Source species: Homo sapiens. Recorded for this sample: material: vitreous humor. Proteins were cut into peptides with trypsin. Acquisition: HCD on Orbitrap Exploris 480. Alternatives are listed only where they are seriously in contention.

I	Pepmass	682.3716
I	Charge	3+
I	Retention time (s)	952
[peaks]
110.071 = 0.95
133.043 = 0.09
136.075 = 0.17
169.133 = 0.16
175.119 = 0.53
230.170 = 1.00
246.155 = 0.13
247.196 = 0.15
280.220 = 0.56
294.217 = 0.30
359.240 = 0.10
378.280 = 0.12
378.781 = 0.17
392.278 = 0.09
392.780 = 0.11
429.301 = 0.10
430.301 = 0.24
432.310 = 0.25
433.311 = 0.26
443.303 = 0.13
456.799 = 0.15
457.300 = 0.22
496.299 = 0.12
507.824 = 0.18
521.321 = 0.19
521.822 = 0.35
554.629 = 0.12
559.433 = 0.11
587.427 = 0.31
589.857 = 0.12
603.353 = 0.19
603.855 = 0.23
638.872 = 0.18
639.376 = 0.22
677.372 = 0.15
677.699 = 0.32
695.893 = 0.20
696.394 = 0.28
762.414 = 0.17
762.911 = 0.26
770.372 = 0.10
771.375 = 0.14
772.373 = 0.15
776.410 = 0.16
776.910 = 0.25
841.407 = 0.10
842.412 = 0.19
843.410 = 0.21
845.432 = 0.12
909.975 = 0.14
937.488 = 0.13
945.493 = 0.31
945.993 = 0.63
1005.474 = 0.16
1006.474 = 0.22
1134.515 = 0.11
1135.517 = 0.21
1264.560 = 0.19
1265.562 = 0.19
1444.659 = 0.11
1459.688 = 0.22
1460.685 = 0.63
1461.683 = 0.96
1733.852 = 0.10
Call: (+229.16)-K(+229.16)PVEEYANC(+57.02)HLAR [0.99]
Modifications: a TMT 6/10/11-plex tag on the N-terminus, a TMT 6/10/11-plex tag on K1 and carbamidomethylation on C9
Calculated mass: 2044.0930 Da
Matched intensity: 29%
Bonds covered: 10 of 12
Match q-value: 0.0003
Protein: Serotransferrin (TF, P02787)
Observed mass: 2044.093 Da
Peaks accounted for: Imm-H (110.071) | Imm-C(cam) (133.043) | Imm-Y (136.075) | y1 (175.119) | whole tag (230.170) | y2 (246.155) | b1^2 (294.217) | y3 (359.240) | b3^2 (392.278) | b4^2 (456.799) | y4 (496.299) | b5^2 (521.321) | a1 (559.433) | b1 (587.427) | y6 (770.372) | y7 (841.407)